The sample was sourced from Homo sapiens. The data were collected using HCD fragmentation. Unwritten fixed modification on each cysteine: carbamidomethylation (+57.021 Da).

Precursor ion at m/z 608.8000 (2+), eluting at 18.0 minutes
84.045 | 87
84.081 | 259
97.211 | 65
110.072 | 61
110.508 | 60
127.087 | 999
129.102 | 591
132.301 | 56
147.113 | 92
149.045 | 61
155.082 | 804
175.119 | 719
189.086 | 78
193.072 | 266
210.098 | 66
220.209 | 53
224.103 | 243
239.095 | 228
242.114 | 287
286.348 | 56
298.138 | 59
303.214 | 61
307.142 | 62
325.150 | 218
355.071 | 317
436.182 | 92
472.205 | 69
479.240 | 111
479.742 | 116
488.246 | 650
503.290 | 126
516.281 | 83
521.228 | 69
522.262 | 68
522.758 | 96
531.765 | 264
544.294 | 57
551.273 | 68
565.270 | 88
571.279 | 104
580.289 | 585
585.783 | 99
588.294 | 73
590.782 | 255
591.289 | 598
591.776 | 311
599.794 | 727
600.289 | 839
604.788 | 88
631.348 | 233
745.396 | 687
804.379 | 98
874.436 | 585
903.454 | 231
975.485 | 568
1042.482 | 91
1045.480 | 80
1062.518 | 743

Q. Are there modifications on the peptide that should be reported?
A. No.

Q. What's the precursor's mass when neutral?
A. 1215.585 Da, calculated as (m/z − 1.00728) × 2.

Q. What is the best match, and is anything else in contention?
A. GPSTENQEAKR
How sure: very strong

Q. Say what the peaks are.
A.
| m/z | ion |
|---|---|
| 127.087 | a2 |
| 600.289 | prec-17^2+ |
| 155.082 | b2 |
| 1062.518 | y9 |
| 599.794 | prec-18^2+ |
| 175.119 | y1 |
| 745.396 | y6 |
| 488.246 | y8^2+ |
| 580.289 | y10^2+ |
| 874.436 | y7 |
| 975.485 | y8 |
| 242.114 | b3 |
| 531.765 | y9^2+ |
| 84.081 | imm(K-17) |
| 224.103 | b3-18 |
| 631.348 | y5 |
| 325.150 | b4-18 |
| 503.290 | y4 |
| 479.742 | y8-18^2+ isotope |
| 479.240 | y8-18^2+ |
| 571.279 | y10-18^2+ |
| 522.758 | y9-18^2+ |
| 1042.482 | b10 |
| 84.045 | imm(E-18) |
| 189.086 | int. ST |
| 472.205 | b5 |
| 303.214 | y2 |

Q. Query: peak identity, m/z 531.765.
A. The ion y9^2+ gives the peak at m/z 531.765; it corresponds to the last 9 residues (STENQEAKR), charge 2+.